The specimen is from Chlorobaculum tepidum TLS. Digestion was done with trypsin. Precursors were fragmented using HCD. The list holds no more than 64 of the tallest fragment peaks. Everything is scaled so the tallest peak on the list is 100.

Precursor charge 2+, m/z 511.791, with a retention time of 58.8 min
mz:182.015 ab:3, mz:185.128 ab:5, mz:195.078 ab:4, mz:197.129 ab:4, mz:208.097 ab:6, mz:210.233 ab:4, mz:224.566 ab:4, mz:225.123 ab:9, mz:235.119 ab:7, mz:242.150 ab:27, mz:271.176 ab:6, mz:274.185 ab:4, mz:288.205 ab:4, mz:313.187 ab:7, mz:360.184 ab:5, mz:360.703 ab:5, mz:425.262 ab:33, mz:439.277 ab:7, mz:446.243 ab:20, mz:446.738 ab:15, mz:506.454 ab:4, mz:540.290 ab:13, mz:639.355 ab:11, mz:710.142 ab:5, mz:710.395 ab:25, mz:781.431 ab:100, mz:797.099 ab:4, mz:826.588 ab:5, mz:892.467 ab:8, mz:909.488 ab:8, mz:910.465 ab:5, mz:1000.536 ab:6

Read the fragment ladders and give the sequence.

Given a precursor m/z of 511.791 and a charge of 2+, the neutral mass equals 1021.567 Da.

y ions: C-terminus first, starting mass water plus a proton (19.018):
y2 288.205: +269.187 = possibly L/I + R
y3 425.262: +137.057 = H
y4 540.290: +115.028 = D
y5 639.355: +99.065 = V
y6 710.395: +71.040 = A
y7 781.431: +71.036 = A
y8 909.488: +128.057 = Q
Delta (MH+ - last y): 113.09 = L/I

The b series goes from the N-terminus, and its starting value is a proton (1.007):
b2 242.150: +241.143 = possibly L/I + Q
b3 313.187: +71.037 = A

These singly charged ions give only part of the sequence: LQAAVDH[gap 269.187]. L = Leu or Ile.

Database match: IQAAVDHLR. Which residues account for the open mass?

269.187 = LR (calculated 269.185)
Its calculated mass is 1021.567 Da, and the precursor gives 1021.567.

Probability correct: 99%
Labelled peaks:
- y7, 781.431
- y3, 425.262
- b2, 242.150
- y6, 710.395
- y8-H2O^2+, 446.243
- y8-NH3^2+, 446.738
- y4, 540.290
- y5, 639.355
- b2-NH3, 225.123
- y8-NH3, 892.467
- y8, 909.488
- b3, 313.187
- y2-NH3, 271.176
- y2, 288.205